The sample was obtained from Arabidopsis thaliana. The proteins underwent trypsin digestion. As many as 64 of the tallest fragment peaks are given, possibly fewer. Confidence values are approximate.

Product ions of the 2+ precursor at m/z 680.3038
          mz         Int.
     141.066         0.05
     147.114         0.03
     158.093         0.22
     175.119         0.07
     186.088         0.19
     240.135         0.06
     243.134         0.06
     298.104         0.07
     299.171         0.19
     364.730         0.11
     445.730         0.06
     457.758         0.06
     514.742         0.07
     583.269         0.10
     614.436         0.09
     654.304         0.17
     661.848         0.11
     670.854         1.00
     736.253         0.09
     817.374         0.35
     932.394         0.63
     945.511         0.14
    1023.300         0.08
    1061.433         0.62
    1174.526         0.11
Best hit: NALEN(deam)YAYNMR
Estimated probability: 0.99
Elemental formula: C58H86N16O20S; Share of listed intensity explained: 57%; Backbone bonds with an ion: 7 of 10; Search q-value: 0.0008; Measured neutral mass: 1358.593 Da; Stretches of unproven order: N1-A2, Y8-M10
Peak identities: 932.39: y7; 1061.43: y8; 817.37: y6; 158.09: a2; 186.09: b2; 299.17: b3; 654.30: y5; 1174.53: y9; 583.27: y4; 175.12: y1; 243.13: int LE